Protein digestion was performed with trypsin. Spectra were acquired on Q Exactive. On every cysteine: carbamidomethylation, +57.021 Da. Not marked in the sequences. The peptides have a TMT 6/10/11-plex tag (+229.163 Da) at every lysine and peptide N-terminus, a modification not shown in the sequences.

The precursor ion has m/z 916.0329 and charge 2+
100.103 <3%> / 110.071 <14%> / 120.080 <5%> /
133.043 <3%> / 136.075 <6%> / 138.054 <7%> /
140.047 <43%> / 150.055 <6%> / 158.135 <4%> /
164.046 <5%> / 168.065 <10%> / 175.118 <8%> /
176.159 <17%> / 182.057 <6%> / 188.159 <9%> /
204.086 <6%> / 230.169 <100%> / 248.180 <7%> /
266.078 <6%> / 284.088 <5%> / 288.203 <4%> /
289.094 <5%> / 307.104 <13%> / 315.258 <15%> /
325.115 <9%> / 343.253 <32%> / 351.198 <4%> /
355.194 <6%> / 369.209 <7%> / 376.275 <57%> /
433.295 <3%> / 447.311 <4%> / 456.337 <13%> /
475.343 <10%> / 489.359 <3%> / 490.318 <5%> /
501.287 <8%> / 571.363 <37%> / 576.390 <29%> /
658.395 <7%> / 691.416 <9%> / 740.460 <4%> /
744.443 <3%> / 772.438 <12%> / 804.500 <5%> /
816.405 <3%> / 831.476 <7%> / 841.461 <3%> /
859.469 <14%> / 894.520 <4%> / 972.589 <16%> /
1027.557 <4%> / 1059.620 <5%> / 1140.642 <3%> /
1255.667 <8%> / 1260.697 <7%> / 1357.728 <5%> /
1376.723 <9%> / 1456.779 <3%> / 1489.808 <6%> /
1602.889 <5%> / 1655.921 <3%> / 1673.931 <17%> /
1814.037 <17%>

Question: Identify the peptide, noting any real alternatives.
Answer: {"LLDSNSPALDTVK": 0.99}

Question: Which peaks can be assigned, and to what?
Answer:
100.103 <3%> none / 110.071 <14%> none / 120.080 <5%> none /
133.043 <3%> none / 136.075 <6%> none / 138.054 <7%> none /
140.047 <43%> none / 150.055 <6%> none / 158.135 <4%> none /
164.046 <5%> none / 168.065 <10%> none / 175.118 <8%> none /
176.159 <17%> none / 182.057 <6%> none / 188.159 <9%> none /
204.086 <6%> none / 230.169 <100%> intact tag / 248.180 <7%> none /
266.078 <6%> none / 284.088 <5%> none / 288.203 <4%> none /
289.094 <5%> none / 307.104 <13%> none / 315.258 <15%> a1 /
325.115 <9%> none / 343.253 <32%> b1 / 351.198 <4%> none /
355.194 <6%> none / 369.209 <7%> int. SPAL / 376.275 <57%> y1 /
433.295 <3%> none / 447.311 <4%> none / 456.337 <13%> b2 /
475.343 <10%> y2 / 489.359 <3%> none / 490.318 <5%> none /
501.287 <8%> none / 571.363 <37%> b3 / 576.390 <29%> y3 /
658.395 <7%> b4 / 691.416 <9%> y4 / 740.460 <4%> none /
744.443 <3%> a5 / 772.438 <12%> b5 / 804.500 <5%> y5 /
816.405 <3%> none / 831.476 <7%> a6 / 841.461 <3%> b6-H2O /
859.469 <14%> b6 / 894.520 <4%> none / 972.589 <16%> y7 /
1027.557 <4%> b8 / 1059.620 <5%> y8 / 1140.642 <3%> b9 /
1255.667 <8%> b10 / 1260.697 <7%> y10 / 1357.728 <5%> none /
1376.723 <9%> none / 1456.779 <3%> none / 1489.808 <6%> none /
1602.889 <5%> none / 1655.921 <3%> none / 1673.931 <17%> none /
1814.037 <17%> none

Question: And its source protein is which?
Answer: Cilia- and flagella-associated protein 206 (NEMVEDRAFT_v1g5716, A7TBL7), residues 34 to 46.

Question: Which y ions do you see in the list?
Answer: y1, y2, y3, y4, y5, y7, y8 and y10.